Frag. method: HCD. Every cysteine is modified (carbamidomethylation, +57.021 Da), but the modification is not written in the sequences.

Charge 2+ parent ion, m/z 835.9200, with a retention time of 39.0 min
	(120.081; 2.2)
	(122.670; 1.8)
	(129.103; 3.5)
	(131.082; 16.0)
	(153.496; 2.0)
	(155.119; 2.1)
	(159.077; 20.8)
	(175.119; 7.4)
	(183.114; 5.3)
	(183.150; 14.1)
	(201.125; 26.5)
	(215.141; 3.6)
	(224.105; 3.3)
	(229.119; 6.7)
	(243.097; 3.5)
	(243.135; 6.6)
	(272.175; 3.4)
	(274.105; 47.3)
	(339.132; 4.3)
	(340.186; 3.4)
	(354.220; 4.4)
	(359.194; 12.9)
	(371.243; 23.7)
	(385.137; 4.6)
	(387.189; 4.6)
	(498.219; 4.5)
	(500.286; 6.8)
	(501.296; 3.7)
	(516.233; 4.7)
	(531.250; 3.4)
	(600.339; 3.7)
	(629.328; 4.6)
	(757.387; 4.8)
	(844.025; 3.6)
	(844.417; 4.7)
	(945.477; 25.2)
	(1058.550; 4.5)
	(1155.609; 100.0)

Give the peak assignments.
175.119,y1
371.243,y3
500.286,y4
629.328,y5
757.387,y6
844.417,y7
945.477,y8
1058.550,y9
1155.609,y10
159.077,b2
274.105,b3
387.189,b4
516.233,b5
354.220,y3-NH3
498.219,b5-H2O
131.082,a2
359.194,a4
201.125,DL-CO internal
215.141,IT internal
229.119,DL internal
243.135,LE internal
340.186,LEP internal

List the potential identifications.
SADLEPITSQEEPVR
Match confidence: near certain, 99%

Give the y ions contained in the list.
y1, y3, y4, y5, y6, y7, y8, y9 and y10.

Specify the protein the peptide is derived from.
CTP synthase 1 (CTPS1, P17812), residues 339 to 353.

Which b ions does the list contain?
b2, b3, b4 and b5.

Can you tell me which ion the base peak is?
mz=1155.609; ion=y10; description=the last 10 residues (PITSQEEPVR), charge 1+